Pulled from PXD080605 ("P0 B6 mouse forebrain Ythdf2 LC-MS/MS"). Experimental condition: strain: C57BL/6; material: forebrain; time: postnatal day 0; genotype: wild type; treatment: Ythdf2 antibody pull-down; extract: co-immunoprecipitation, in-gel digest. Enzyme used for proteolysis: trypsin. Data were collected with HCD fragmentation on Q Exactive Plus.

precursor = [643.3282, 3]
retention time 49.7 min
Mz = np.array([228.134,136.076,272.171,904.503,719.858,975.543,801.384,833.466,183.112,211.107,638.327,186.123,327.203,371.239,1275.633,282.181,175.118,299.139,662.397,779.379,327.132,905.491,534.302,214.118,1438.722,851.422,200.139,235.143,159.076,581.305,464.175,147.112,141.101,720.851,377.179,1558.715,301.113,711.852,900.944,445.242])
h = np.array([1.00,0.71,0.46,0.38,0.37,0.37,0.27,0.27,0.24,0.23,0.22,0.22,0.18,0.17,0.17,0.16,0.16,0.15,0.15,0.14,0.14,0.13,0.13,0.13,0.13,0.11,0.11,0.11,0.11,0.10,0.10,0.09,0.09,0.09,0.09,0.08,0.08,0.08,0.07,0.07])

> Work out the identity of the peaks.
175.118 -> y1+, 272.171 -> y2+, 371.239 -> y3+, 186.123 -> y3++, 534.302 -> y4+, 662.397 -> y5+, 833.466 -> y7+, 904.503 -> y8+, 975.543 -> y9+, 581.305 -> y10++, 1275.633 -> y11+, 638.327 -> y11++, 1438.722 -> y12+, 719.858 -> y12++, 801.384 -> y13++, 228.134 -> b2+, 327.203 -> b3+, 779.379 -> b13++, 211.107 -> b2-NH3+, 200.139 -> a2+, 214.118 -> internal NV, 299.139 -> internal YY-CO, 301.113 -> internal NE(+57.02), 327.132 -> internal YY, 377.179 -> internal NVY, 464.175 -> internal YNE(+57.02), 136.076 -> imm. Y

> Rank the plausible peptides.
INVYYNE(+57.02)AAGNKYVPR, 90%

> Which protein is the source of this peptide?
Tubulin beta-2A chain (Tubb2a, Q7TMM9), residues 47 to 62.

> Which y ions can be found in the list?
y1, y2, y3, y4, y5, y7, y8, y9, y10, y11, y12 and y13.

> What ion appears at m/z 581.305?
m/z 581.305 is y10++: the last 10 residues (EAAGNKYVPR), charge 2+.

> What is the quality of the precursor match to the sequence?
A theoretical m/z of 643.3269 puts the error at +2.1 ppm.